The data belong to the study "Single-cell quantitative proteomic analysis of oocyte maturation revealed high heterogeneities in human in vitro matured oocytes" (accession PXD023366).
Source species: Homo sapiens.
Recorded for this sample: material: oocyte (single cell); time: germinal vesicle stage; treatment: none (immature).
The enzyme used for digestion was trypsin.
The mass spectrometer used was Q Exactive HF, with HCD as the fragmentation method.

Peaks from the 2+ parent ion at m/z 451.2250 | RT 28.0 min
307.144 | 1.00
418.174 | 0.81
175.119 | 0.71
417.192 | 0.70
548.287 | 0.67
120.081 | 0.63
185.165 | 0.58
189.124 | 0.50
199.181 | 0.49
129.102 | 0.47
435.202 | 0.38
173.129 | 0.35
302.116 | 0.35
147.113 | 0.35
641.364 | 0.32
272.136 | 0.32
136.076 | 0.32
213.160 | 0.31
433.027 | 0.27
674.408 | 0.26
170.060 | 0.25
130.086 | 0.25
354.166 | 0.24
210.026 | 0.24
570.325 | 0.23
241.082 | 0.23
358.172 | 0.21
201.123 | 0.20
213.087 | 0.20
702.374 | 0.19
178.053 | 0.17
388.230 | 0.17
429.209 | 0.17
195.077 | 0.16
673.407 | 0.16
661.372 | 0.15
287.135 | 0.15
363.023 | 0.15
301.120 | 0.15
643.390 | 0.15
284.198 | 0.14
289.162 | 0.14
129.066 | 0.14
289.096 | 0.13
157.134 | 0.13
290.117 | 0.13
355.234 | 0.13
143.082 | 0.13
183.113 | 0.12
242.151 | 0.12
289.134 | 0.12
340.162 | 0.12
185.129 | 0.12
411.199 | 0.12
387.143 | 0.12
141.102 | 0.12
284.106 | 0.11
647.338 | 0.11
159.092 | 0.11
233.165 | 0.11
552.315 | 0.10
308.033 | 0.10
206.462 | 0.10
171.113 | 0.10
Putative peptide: (-17.03)-QELLQC(+57.02)K (almost certain)
Theoretical neutral mass: 900.4375 Da
Mass error: -2.3 ppm
Share of listed intensity explained: 35%
Backbone bonds with an ion: 5 of 6
From protein: NACHT, LRR and PYD domains-containing protein 7 (NLRP7, Q8WX94)
Position in protein: 548-554
Organism: Homo sapiens
Order not shown by the fragments: Q1-E2
Fragment annotation: 147.11 (y1), 307.14 (y2), 435.20 (y3), 548.29 (y4), 661.37 (y5), 241.08 (b2), 354.17 (b3), 129.10 (y1-H2O), 130.09 (y1-NH3), 289.13 (y2-H2O), 290.12 (y2-NH3), 417.19 (y3-H2O), 418.17 (y3-NH3), 213.09 (a2), 355.23 (int. LLQ)